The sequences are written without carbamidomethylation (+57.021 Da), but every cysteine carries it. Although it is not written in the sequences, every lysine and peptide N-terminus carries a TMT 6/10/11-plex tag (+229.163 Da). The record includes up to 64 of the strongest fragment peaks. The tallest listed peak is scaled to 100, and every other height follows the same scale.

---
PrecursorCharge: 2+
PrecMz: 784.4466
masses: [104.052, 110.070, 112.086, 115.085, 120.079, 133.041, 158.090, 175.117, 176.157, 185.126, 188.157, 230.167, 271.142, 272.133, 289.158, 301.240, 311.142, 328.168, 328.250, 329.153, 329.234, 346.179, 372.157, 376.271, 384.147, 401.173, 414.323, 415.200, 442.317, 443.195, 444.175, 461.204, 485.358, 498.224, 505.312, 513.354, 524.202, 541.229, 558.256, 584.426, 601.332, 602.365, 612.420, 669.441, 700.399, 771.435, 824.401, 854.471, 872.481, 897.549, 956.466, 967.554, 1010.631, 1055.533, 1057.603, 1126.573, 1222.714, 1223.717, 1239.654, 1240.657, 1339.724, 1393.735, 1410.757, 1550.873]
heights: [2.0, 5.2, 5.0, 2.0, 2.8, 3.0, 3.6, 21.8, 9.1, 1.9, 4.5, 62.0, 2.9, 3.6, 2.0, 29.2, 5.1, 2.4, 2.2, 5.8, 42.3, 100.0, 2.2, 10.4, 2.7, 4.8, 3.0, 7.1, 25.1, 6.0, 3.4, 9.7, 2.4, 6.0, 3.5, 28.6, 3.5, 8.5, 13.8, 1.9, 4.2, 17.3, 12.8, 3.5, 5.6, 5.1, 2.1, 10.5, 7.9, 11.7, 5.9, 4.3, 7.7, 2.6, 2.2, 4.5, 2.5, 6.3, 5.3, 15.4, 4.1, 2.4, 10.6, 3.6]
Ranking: {"VLAVGDLLPN[Deamidated]GNR": 0.99}
Mods: deamidation on N10
Molecular formula: C66[13C]4H119N18[15N]O21
Calculated monoisotopic mass: 1566.8932 Da
Explained intensity: 71%
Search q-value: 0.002
Organism: Nematostella vectensis
Assignments: immonium R-NH3 = 112.09; y1-NH3 = 158.09; y1 = 175.12; LA internal = 185.13; tag ion = 230.17; y2-NH3 = 272.13; y2 = 289.16; a1 = 301.24; y3-H2O = 328.17; y3-NH3 = 329.15; b1 = 329.23; y3 = 346.18; PN[Deamidated]GN internal = 384.15; a2 = 414.32; b2 = 442.32; y4-H2O = 443.20; y4-NH3 = 444.18; y4 = 461.20; a3 = 485.36; b3 = 513.35; y5-NH3 = 541.23; y5 = 558.26; a4 = 584.43; b4 = 612.42; b5 = 669.44; b7 = 897.55; y9 = 956.47; b8 = 1010.63; y10 = 1055.53; y11 = 1126.57; b10 = 1222.71; y12 = 1239.65

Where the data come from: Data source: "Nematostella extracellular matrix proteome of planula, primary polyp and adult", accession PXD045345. The analysed material came from Nematostella vectensis. The sample: material: decellularized mesoglea (extracellular matrix). The sample was digested using trypsin. Data acquired on Q Exactive.